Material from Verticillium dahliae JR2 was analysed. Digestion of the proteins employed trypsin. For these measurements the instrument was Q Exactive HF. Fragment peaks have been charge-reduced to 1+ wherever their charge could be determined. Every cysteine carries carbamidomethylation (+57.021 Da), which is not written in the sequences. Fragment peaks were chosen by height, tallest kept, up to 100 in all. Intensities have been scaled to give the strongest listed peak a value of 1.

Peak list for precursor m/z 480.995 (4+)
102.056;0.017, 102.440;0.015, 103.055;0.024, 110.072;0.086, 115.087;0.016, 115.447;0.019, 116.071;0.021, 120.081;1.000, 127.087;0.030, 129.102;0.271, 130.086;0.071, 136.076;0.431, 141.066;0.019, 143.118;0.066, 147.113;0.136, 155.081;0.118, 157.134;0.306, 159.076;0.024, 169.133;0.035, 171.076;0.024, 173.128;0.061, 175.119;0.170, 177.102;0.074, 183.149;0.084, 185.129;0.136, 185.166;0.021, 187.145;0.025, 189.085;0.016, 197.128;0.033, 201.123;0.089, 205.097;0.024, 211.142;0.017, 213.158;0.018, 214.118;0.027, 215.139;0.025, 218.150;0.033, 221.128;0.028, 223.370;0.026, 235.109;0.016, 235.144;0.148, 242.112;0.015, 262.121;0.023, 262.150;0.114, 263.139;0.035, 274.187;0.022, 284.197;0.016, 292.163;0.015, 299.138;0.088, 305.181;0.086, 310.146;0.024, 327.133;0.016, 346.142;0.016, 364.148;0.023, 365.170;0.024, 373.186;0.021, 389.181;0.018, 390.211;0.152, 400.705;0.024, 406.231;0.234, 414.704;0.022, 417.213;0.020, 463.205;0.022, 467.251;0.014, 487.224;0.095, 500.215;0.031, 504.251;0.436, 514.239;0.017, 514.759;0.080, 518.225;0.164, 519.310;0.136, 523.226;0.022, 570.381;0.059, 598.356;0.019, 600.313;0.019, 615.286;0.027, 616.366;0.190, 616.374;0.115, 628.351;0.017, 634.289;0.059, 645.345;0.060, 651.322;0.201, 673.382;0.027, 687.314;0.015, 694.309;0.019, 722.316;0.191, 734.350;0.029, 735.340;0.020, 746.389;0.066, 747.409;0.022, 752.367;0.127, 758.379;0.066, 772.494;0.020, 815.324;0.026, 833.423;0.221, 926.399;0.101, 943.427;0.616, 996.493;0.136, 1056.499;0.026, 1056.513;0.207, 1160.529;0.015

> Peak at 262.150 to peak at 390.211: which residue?
The residue mass of glutamine (Q) is 128.059, which matches the gap of 128.061.

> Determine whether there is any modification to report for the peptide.
No, none.

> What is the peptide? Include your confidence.
KYEGHNVDILTFNQSR, 99%

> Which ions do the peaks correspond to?
y1 at 175.119; y2 at 262.150; y3 at 390.211; y4 at 504.251; y5 at 651.322; y6 at 752.367; b2 at 292.163; b5 at 615.286; b6^2 at 365.170; b7^2 at 414.704; b8 at 943.427; b9 at 1056.513; y3-NH3 at 373.186; y4-NH3 at 487.224; y5-NH3 at 634.289; y6-H2O at 734.350; y6-NH3 at 735.340; b5-H2O^2 at 299.138; b8-NH3 at 926.399; b8-H2O^2 at 463.205; int. LT-CO at 187.145; int. LT-H2O at 197.128; int. NV at 214.118; int. LT at 215.139; int. FN at 262.121; immonium E at 102.056; immonium H at 110.072; immonium F at 120.081; immonium Y at 136.076